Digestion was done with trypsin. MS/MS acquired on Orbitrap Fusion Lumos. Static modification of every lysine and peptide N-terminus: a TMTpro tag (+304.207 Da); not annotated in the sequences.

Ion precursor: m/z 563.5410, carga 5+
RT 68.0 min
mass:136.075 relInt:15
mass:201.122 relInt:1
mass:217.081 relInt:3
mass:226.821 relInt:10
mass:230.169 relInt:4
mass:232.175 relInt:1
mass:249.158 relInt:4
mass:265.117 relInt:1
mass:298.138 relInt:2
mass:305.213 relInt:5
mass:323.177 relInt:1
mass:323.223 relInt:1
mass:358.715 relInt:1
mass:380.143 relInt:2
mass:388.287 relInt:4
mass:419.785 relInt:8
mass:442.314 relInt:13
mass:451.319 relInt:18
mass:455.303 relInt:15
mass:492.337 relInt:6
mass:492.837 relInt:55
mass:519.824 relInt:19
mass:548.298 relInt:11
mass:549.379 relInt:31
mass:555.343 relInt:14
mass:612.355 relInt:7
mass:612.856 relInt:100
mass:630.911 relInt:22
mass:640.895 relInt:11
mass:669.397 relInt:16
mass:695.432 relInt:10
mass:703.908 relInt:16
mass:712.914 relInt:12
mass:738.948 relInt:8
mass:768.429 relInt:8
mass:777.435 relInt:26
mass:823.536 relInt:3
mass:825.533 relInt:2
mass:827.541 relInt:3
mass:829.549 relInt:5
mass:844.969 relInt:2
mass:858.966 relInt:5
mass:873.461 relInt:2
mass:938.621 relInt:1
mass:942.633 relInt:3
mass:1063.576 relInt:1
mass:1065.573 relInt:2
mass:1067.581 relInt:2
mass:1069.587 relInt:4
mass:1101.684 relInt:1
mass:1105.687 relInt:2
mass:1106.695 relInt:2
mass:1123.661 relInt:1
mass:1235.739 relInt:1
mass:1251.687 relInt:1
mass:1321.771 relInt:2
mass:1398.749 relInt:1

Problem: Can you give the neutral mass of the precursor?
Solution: First m/z − 1.00728, then × 5: 2812.669 Da.

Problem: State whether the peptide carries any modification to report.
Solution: No.

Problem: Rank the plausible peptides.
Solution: TKAEADISEYITKK
Est. probability: 99%

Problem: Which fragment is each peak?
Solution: 136.08 = immonium Y, 201.12 = IS internal, 217.08 = SE internal, 305.21 = tag ion, 380.14 = SEY internal, 419.79 = b2(2+), 442.31 = y2(2+), 451.32 = y1, 455.30 = b3(2+), 492.84 = y3(2+), 519.82 = b4(2+), 549.38 = y4(2+), 555.34 = b5(2+), 612.86 = b6(2+), 630.91 = y5(2+), 669.40 = b7(2+), 695.43 = y6(2+), 703.91 = b8-H2O(2+), 712.91 = b8(2+), 738.95 = y7(2+), 768.43 = b9-H2O(2+), 777.44 = b9(2+), 858.97 = b10(2+)

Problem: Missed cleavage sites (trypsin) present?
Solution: missed=2; after K2 and K13.

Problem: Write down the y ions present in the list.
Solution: y1, y2, y3, y4, y5, y6 and y7.

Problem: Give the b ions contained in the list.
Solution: b2, b3, b4, b5, b6, b7, b8, b9 and b10.

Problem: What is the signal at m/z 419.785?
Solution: The peak at m/z 419.785 belongs to b2(2+), i.e. the first 2 residues (TK), charge 2+.